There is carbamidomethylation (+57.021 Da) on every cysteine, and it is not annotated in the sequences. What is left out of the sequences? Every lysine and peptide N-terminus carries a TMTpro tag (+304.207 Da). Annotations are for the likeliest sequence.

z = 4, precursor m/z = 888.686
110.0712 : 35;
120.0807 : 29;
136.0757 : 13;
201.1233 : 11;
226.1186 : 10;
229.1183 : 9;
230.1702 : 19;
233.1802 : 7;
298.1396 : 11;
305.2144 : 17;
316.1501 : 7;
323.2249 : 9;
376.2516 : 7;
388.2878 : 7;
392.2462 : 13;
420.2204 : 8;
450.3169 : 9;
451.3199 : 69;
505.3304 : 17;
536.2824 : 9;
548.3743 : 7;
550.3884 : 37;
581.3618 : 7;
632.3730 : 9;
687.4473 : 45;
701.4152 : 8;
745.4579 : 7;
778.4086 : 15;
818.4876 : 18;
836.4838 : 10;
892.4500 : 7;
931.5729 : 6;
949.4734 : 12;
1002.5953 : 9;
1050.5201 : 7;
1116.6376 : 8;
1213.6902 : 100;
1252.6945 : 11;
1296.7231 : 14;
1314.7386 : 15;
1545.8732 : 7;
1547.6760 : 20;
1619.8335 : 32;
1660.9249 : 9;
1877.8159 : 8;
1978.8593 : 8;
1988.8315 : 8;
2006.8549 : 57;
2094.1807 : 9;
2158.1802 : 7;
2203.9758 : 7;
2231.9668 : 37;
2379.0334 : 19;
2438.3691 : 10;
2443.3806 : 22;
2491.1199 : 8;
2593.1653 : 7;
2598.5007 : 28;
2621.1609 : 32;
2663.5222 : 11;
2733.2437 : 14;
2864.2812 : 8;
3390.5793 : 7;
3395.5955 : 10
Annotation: 451.3199: y1, 550.3884: y2, 687.4473: y3, 818.4876: y4, 931.5729: y5, 1545.8732: y10, 376.2516: b1, 536.2824: b2, 778.4086: b4, 892.4500: b5, 949.4734: b6, 1050.5201: b7, 1547.6760: b11, 1877.8159: b14, 2006.8549: b15, 2231.9668: b17, 2379.0334: b18, 2621.1609: b20, 1988.8315: b15-H2O, 1978.8593: a15, 2203.9758: a17, 2593.1653: a20, 226.1186: internal PQ, 110.0712: imm. H, 120.0807: imm. F, 305.2144: intact tag
Best candidate: ACIENGTSCIDICGEPQFLELMHVK with a sodium ion in place of a proton (+21.982 Da); the site is not settled (probable)
Organism: Rattus norvegicus

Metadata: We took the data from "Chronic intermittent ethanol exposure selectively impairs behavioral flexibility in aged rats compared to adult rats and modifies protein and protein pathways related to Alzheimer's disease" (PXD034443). The sample was prepared from Rattus norvegicus. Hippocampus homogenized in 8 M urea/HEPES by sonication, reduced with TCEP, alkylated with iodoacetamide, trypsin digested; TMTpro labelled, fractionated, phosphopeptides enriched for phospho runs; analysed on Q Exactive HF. Experimental condition: material: hippocampus; time: young adult (8 weeks old at start); tmt mix: ethanol gavage and water gavage rats; fraction: 24. Digested with trypsin. The peptides were measured on Q Exactive HF.